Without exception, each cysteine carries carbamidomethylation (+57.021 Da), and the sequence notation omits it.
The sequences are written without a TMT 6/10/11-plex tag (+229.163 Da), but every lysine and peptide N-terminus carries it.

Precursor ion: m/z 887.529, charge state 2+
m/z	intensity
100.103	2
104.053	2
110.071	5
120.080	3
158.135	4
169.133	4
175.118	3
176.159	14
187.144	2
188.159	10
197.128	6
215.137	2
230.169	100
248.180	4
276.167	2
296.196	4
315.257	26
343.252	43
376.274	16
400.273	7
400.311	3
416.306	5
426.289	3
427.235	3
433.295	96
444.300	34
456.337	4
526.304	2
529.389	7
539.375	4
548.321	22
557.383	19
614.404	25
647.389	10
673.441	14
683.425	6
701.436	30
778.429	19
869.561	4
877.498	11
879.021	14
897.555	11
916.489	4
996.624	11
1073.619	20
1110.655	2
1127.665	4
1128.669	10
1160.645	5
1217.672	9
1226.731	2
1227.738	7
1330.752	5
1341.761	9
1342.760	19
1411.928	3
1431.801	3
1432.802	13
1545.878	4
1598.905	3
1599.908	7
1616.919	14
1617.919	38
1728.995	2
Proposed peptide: LTLGSPVVMVDGK (99%)
Formula: C74[13C]8H142N16[15N]2O22S; Matched intensity: 76%; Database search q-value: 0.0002; From protein: beta-N-acetylhexosaminidase (NEMVEDRAFT_v1g200451, A7RQ54); Position in protein: 14-26; Species: Nematostella vectensis; Precursor neutral mass: 1773.043 Da; Order not shown by the fragments: P6-V7
Interpreted peaks: 376.27 -> y1, 433.30 -> y2, 548.32 -> y3, 647.39 -> y4, 778.43 -> y5, 877.50 -> y6, 1073.62 -> y8, 1160.65 -> y9, 1217.67 -> y10, 1330.75 -> y11, 1431.80 -> y12, 343.25 -> b1, 444.30 -> b2, 557.38 -> b3, 614.40 -> b4, 701.44 -> b5, 897.56 -> b7, 996.62 -> b8, 1127.67 -> b9, 1226.73 -> b10, 1341.76 -> b11, 426.29 -> b2-H2O, 539.38 -> b3-H2O, 683.43 -> b5-H2O, 315.26 -> a1, 416.31 -> a2, 529.39 -> a3, 673.44 -> a5, 869.56 -> a7, 879.02 -> precursor-NH3++, 169.13 -> internal-PV-CO, 187.14 -> internal-TL-CO, 197.13 -> internal-PV, 215.14 -> internal-TL, 296.20 -> internal-PVV, 427.24 -> internal-PVVM, 526.30 -> internal-PVVMV, 104.05 -> immonium M, 230.17 -> intact tag

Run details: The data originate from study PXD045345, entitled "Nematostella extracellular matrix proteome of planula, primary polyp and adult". Organism: Nematostella vectensis. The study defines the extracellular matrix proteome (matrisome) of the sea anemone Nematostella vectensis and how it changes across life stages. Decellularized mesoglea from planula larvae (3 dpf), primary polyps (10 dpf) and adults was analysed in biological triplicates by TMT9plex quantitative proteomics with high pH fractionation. Conditions of this sample: material: decellularized mesoglea (extracellular matrix). Digestion protease: trypsin. Mass spectrometer: Q Exactive.